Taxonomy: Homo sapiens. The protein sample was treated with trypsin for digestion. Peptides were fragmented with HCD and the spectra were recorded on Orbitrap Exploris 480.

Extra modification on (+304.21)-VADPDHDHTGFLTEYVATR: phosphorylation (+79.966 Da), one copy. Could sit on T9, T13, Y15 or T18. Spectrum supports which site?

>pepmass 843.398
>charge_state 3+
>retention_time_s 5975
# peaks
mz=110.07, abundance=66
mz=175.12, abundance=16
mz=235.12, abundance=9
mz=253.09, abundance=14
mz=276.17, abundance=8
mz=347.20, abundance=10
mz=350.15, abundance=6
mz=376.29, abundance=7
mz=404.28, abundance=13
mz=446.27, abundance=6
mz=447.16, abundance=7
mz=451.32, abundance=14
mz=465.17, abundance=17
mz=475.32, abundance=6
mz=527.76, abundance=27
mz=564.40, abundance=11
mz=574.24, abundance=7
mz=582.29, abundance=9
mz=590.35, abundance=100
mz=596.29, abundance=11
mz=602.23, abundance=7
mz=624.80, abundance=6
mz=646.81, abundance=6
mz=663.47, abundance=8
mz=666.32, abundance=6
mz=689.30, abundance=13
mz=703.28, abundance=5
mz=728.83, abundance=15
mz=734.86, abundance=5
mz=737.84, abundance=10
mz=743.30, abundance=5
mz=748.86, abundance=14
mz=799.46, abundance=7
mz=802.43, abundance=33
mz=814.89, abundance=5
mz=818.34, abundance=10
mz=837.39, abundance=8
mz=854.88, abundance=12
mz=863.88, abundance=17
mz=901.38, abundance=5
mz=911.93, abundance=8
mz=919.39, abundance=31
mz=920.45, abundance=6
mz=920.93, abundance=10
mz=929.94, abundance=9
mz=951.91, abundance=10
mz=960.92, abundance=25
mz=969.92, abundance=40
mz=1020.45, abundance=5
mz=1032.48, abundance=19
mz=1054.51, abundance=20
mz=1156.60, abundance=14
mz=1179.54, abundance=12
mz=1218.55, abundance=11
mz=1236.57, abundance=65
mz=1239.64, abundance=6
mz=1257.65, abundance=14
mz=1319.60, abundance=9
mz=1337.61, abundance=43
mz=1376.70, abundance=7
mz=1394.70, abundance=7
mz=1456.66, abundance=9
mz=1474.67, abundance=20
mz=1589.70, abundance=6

The modified residue is Y15: (+304.21)-VADPDHDHTGFLTEY(+79.97)VATR. Y15, not T13, is consistent with y5+ at 689.30, y6+ at 818.34 and b14++ at 920.45. The assignment to Y15 agrees with y2+ at 276.17, y3+ at 347.20 and y4+ at 446.27, while the assignment to T18 does not. The site that agrees with y7+ at 919.39, y8+ at 1032.48 and y10+ at 1236.57 is Y15 and not T9.

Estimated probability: 0.99
Fragment assignments: y1+ = 175.12, y2+ = 276.17, y3+ = 347.20, y4+ = 446.27, y5+ = 689.30, y6+ = 818.34, y7+ = 919.39, y8+ = 1032.48, y9+ = 1179.54, y10+ = 1236.57, y11+ = 1337.61, y12+ = 1474.67, y12++ = 737.84, y13+ = 1589.70, y14++ = 863.88, y16++ = 969.92, b1+ = 404.28, b2+ = 475.32, b3+ = 590.35, b5+ = 802.43, b7+ = 1054.51, b7++ = 527.76, b8++ = 596.29, b9++ = 646.81, b11++ = 748.86, b14++ = 920.45, y7-H2O+ = 901.38, y10-H2O+ = 1218.55, y11-H2O+ = 1319.60, y12-H2O+ = 1456.66, y12-H2O++ = 728.83, y14-H2O++ = 854.88, y16-H2O++ = 960.92, b10-H2O++ = 666.32, a1+ = 376.29, precursor-H2O+++ = 837.39, internal DH = 253.09, internal PDH = 350.15, internal DPDH = 465.17, internal PDHDH = 602.23, internal PDHDHT = 703.28, H immonium = 110.07